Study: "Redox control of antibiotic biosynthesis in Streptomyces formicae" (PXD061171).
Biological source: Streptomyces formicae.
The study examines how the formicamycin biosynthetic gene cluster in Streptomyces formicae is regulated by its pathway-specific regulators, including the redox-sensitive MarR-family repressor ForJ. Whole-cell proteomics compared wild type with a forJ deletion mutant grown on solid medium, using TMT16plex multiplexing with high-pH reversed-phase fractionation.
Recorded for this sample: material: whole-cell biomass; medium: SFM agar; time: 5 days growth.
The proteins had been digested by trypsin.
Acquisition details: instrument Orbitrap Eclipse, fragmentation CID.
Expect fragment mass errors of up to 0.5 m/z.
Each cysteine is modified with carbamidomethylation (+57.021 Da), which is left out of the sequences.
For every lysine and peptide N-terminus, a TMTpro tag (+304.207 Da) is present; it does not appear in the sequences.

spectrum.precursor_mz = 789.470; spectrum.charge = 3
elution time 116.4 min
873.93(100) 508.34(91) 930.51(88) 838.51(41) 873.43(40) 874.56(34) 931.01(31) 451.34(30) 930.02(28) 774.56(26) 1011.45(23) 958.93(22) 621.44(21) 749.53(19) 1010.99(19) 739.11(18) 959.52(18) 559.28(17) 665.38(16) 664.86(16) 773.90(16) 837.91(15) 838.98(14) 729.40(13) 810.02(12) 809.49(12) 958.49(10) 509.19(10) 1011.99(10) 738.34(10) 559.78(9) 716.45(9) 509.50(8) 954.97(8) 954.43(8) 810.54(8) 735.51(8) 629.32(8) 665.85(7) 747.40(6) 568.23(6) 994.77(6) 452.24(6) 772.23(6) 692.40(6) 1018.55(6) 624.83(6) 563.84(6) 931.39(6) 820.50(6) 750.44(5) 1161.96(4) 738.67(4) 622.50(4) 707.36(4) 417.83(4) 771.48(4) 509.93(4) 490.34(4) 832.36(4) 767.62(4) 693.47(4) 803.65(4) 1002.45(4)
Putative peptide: TPVADLATALAFAAGALGK [very likely, 90%]
Formula: C96[13C]14H182N22[15N]4O30; Calculated mass: 2365.3866 Da; Matched intensity: 49%; Bonds covered: 8 of 18; Organism: Streptomyces formicae; Residues whose order the peaks leave open: T1-A11
Peak labels: 873.93 b16(2+), 508.34 y2, 930.51 b17(2+), 451.34 y1, 958.93 b18(2+), 621.44 y3, 749.53 y5, 665.38 b11(2+), 773.90 b13(2+), 837.91 b15(2+), 729.40 b12-18(2+), 809.49 b14(2+), 509.19 y2 13C, 738.34 b12(2+), 452.24 y1 13C, 692.40 y4, 563.84 b9-18(2+), 820.50 y6, 750.44 y5 13C, 622.50 y3 13C, 490.34 y2-18